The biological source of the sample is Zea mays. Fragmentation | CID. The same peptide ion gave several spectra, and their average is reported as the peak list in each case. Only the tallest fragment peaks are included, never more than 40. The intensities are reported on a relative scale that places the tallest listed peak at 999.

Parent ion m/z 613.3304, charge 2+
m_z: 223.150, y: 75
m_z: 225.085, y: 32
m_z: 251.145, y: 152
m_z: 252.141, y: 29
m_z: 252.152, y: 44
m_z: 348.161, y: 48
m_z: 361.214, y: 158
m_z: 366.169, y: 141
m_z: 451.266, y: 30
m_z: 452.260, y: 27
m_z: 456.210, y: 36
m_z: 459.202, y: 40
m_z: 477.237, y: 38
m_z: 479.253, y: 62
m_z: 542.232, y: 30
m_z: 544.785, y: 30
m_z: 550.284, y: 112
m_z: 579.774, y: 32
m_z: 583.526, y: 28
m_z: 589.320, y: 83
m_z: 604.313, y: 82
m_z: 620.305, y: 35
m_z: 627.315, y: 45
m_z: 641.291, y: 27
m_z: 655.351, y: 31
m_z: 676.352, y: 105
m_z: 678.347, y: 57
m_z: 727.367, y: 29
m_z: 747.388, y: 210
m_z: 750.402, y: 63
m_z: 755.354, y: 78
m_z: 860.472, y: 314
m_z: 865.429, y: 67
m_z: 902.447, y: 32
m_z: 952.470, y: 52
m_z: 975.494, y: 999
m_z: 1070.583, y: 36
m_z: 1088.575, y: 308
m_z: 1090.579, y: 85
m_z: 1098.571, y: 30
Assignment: HLDLASLDSVR
Probability correct: 0.99
Other candidates: none
Elemental formula: C52H88N16O18; Matched intensity: 81%; Order taken from the database: V10-R11
Assigned peaks: 361.21 -> y3; 589.32 -> y5; 676.35 -> y6; 747.39 -> y7; 860.47 -> y8; 975.49 -> y9; 1088.58 -> y10; 544.79 -> y10++; 251.15 -> b2; 366.17 -> b3; 479.25 -> b4; 550.28 -> b5; 750.40 -> b7; 865.43 -> b8; 952.47 -> b9; 1070.58 -> y10-H2O; 348.16 -> b3-H2O; 223.15 -> a2; 451.27 -> a4; 604.31 -> precursor-H2O++; 252.15 -> b2 isotope